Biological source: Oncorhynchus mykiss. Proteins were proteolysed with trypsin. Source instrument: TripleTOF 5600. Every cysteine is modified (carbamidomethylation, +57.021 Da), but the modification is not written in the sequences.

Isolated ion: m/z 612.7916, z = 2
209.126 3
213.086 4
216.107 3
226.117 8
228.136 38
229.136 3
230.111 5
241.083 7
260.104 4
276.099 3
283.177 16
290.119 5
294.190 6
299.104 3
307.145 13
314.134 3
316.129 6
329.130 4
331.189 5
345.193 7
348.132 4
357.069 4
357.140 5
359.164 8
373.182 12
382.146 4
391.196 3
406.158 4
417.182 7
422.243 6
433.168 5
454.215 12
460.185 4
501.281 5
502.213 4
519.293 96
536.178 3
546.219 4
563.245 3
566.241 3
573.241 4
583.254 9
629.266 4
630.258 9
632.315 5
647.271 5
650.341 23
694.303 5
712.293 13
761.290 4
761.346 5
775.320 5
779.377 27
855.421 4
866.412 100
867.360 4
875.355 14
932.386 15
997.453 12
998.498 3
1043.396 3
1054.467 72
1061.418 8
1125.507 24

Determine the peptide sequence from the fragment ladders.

The precursor m/z of 612.7916 at charge 2+ translates to a neutral mass of 1223.569 Da.

The y ions, taken from the C-terminus, build up from water plus a proton (19.018):
y 422.243: +403.225 = a gap, not read here
y 519.293: +97.050 = P
y 650.341: +131.048 = M
y 779.377: +129.036 = E
y 866.412: +87.035 = S
y 997.453: +131.041 = M
y 1054.467: +57.014 = G
y 1125.507: +71.040 = A
MH+ - last y ion: 99.07 = V

The steps fix VAGMSEMP[403.225], where a mass stands for residues that they leave open.

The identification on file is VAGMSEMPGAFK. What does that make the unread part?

Gap 403.225 -> GAFK (403.222)
Total: 1223.568 Da calculated, 1223.569 Da from the precursor.

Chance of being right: 99%
Fragment matches: 228.136 [b3]; 422.243 [y4]; 519.293 [y5]; 650.341 [y6]; 779.377 [y7]; 866.412 [y8]; 997.453 [y9]; 1054.467 [y10]; 1125.507 [y11]